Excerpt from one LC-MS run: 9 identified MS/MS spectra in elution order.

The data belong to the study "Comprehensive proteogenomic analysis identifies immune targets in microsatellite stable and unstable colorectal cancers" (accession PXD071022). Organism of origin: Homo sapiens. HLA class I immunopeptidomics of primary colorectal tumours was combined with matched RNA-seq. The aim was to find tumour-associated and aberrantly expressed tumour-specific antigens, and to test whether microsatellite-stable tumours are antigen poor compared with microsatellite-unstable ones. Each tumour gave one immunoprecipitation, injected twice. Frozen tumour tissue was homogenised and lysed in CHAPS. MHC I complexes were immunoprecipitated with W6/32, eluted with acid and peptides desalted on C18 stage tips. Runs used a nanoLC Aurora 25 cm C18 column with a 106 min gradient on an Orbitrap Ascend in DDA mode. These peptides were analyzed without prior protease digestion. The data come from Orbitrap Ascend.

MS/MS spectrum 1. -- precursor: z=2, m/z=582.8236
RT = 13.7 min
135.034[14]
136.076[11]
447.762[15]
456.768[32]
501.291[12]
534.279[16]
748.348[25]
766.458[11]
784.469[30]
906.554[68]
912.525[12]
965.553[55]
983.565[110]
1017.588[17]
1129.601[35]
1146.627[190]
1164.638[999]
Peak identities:
906.554	y7
784.469	b6
912.525	b7
456.768	b7(2+)
983.565	b8
1017.588	y8-H2O
766.458	b6-H2O
447.762	b7-H2O(2+)
965.553	b8-H2O
1164.638	prec
136.076	imm. Y
Call: EELRKKQAY
Confidence: secure
Matched intensity: 82%
Backbone bonds with an ion: 4 of 8

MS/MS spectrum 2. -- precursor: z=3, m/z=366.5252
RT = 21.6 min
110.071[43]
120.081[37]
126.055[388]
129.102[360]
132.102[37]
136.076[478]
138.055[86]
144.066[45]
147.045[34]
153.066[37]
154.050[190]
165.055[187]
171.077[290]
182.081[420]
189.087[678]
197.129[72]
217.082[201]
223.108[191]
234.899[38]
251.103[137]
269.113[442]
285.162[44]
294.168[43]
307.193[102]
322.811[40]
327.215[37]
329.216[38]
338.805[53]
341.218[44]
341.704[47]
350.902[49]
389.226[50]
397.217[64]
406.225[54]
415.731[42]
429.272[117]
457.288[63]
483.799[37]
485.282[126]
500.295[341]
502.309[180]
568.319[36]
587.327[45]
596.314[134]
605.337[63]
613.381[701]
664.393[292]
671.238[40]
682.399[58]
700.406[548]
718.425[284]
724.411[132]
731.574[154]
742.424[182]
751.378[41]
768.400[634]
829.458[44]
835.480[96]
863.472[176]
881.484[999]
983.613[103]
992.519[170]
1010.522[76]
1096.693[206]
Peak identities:
182.081	y1
269.113	y2
768.400	y7
881.484	y8
1010.522	y9
217.082	b2
829.458	b8
251.103	y2-H2O
751.378	y7-NH3
863.472	y8-H2O
992.519	y9-H2O
406.225	b8-H2O(2+)
189.087	a2
327.215	int(IGR)
136.076	imm. Y
Call: SEIGRSAKSY
Confidence: secure
Matched intensity: 41%
Backbone bonds with an ion: 5 of 9

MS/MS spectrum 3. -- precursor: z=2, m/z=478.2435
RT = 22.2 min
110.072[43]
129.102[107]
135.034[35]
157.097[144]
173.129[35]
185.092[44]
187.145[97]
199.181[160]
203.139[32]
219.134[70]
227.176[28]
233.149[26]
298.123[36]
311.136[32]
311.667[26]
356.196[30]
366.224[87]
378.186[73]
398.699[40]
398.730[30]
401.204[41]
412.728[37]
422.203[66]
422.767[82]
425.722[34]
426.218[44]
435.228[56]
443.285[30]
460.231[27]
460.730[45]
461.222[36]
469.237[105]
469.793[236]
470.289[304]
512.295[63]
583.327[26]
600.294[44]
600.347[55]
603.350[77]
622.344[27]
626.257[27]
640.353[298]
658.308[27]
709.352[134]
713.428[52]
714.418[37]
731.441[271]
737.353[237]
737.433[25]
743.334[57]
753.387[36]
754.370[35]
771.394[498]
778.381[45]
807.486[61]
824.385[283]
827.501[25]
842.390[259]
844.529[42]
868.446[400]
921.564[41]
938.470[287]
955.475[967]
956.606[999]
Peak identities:
219.134	y2
356.196	y3
512.295	y4
640.353	y5
771.394	y6
868.446	y7
185.092	b2
600.294	b5
737.353	b6
824.385	b7
622.344	y5-H2O
753.387	y6-H2O
754.370	y6-NH3
425.722	y7-H2O(2+)
426.218	y7-NH3(2+)
298.123	b3-H2O
157.097	a2
469.237	prec-H2O(2+)
955.475	prec
110.072	imm. H
Call: SPMQRHSI
Confidence: secure
Matched intensity: 44%
Backbone bonds with an ion: 7 of 7

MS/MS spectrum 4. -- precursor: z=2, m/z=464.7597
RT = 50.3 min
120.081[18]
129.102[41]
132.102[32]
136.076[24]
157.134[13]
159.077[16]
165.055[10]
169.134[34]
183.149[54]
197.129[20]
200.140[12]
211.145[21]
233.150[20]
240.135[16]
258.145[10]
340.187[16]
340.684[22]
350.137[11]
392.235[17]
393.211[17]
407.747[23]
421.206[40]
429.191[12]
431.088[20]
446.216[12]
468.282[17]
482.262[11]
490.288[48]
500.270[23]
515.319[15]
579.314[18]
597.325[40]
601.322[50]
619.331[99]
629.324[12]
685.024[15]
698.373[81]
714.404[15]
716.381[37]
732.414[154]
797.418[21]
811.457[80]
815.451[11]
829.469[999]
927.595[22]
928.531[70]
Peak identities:
132.102	y1
515.319	y5
629.324	b6
797.418	b8
159.077	a2
Call: DANIKSPAL
Confidence: probable
Matched intensity: 4%
Backbone bonds with an ion: 3 of 8

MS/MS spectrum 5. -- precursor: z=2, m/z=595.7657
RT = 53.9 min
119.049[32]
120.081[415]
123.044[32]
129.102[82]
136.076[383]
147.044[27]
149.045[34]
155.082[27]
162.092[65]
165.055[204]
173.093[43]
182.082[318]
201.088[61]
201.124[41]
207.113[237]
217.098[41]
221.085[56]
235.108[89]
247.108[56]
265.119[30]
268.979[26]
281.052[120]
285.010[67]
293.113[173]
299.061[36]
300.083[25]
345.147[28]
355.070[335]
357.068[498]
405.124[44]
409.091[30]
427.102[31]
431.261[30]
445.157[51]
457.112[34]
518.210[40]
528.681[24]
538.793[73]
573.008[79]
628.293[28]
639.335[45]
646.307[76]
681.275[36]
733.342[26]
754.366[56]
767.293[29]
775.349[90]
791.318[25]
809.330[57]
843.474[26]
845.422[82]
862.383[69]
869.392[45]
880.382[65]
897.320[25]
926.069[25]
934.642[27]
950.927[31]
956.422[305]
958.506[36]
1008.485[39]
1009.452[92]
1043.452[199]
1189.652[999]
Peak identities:
182.082	y1
639.335	y5
754.366	y6
869.392	y7
956.422	y8
1043.452	y9
235.108	b2
1009.452	b9
293.113	y2-H2O
217.098	b2-H2O
207.113	a2
405.124	int(SSDD)
120.081	imm. F
136.076	imm. Y
Call: FSSDDSKLEY
Confidence: secure
Matched intensity: 37%
Backbone bonds with an ion: 6 of 9

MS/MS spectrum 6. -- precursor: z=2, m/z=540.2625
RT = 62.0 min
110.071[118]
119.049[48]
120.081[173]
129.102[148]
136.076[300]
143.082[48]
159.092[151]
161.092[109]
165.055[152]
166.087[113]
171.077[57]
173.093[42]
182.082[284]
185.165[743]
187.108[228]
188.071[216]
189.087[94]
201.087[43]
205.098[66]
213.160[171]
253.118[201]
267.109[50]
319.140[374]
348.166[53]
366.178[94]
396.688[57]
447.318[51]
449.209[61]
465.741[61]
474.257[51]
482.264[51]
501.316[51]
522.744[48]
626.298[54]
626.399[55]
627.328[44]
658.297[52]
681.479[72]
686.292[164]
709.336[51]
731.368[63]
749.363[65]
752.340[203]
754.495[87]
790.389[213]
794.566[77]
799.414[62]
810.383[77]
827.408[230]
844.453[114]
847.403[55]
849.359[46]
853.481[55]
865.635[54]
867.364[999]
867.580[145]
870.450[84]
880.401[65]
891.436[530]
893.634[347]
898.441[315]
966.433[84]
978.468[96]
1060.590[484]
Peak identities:
182.082	y1
253.118	y2
627.328	y5
790.389	y6
891.436	y7
978.468	y8
189.087	b2
827.408	b7
898.441	b8
171.077	b2-H2O
810.383	b7-NH3
161.092	a2
799.414	a7
870.450	a8
120.081	imm. F
136.076	imm. Y
Call: TSTYRAFAY
Confidence: secure
Matched intensity: 30%
Backbone bonds with an ion: 6 of 8
Probable second peptide in the scan: VLLKARLVPA, 2+, precursor 540.37. Ions: y2 187.108, b2 213.160, y6 626.399, b6 681.479, y7 754.495, b7 794.566, y8 867.580, b8 893.634

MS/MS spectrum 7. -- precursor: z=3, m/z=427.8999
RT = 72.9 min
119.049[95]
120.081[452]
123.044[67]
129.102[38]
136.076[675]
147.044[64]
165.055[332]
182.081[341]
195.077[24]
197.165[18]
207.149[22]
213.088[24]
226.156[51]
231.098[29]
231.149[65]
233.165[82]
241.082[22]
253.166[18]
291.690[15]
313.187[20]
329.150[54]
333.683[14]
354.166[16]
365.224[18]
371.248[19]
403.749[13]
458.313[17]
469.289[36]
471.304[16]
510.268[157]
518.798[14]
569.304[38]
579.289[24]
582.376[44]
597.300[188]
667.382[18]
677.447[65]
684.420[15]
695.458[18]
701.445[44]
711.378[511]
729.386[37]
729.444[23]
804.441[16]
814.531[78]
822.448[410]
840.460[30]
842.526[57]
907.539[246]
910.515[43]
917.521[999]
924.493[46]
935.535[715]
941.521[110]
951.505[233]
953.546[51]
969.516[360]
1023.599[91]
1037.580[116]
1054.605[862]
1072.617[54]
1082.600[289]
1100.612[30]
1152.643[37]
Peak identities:
182.081	y1
329.150	y2
667.382	y5
910.515	y7
1023.599	y8
1152.643	y9
840.460	b7
953.546	b8
1100.612	b9
241.082	b2-H2O
354.166	b3-H2O
510.268	b4-H2O
597.300	b5-H2O
822.448	b7-H2O
935.535	b8-H2O
1082.600	b9-H2O
231.098	a2
1072.617	a9
226.156	int(PK)
313.187	int(SPK)
469.289	int(RSPK)
120.081	imm. F
136.076	imm. Y
Call: EELRSPKLFY
Confidence: secure
Matched intensity: 44%
Backbone bonds with an ion: 7 of 9

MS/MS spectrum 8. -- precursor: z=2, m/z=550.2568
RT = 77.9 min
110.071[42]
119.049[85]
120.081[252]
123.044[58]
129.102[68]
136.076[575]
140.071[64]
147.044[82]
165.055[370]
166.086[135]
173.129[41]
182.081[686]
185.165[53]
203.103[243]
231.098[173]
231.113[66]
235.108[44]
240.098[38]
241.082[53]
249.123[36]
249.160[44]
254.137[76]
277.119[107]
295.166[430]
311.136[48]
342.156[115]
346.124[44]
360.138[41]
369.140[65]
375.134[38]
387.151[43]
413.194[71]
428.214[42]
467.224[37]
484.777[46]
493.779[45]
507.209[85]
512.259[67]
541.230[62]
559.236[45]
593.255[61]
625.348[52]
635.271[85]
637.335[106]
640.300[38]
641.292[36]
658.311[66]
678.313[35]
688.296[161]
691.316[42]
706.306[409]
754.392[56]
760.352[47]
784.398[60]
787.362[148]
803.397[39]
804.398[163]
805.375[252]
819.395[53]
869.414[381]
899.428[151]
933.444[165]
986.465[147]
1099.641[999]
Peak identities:
342.156	y2
413.194	y3
512.259	y4
625.348	y5
754.392	y6
869.414	y7
231.098	b2
346.124	b3
203.103	a2
110.071	imm. H
Call: TEDELVAHW
Confidence: probable
Matched intensity: 15%
Backbone bonds with an ion: 6 of 8
Probable second peptide in the scan: FTEEQAVLY, 2+, precursor 550.27. Ions: y1 182.081, b2 249.123, y2 295.166, b4 507.209, b5 635.271, b6 706.306, b7 805.375

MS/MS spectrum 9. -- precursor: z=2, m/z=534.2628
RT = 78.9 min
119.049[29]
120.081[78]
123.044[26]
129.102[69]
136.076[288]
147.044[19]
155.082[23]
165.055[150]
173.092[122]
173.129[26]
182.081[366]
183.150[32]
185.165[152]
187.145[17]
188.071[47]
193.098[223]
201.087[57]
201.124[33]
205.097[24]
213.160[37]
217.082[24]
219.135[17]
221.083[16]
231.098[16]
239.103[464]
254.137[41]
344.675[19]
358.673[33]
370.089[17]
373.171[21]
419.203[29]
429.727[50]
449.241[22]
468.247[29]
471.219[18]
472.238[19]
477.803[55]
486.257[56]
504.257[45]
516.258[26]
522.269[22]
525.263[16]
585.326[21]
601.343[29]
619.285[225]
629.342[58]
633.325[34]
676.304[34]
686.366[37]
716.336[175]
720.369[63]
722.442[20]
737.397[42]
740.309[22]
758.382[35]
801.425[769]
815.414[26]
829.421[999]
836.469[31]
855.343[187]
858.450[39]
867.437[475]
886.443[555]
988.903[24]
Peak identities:
182.081	y1
239.103	y2
449.241	y4
720.369	y6
867.437	y7
201.087	b2
504.257	b4
619.285	b5
716.336	b6
358.673	b6(2+)
829.421	b7
886.443	b8
173.092	a2
801.425	a7
858.450	a8
525.263	prec-H2O(2+)
419.203	int(FRD)
516.258	int(FRDP)
120.081	imm. F
136.076	imm. Y
Call: AEFRDPLGY
Confidence: secure
Matched intensity: 72%
Backbone bonds with an ion: 7 of 8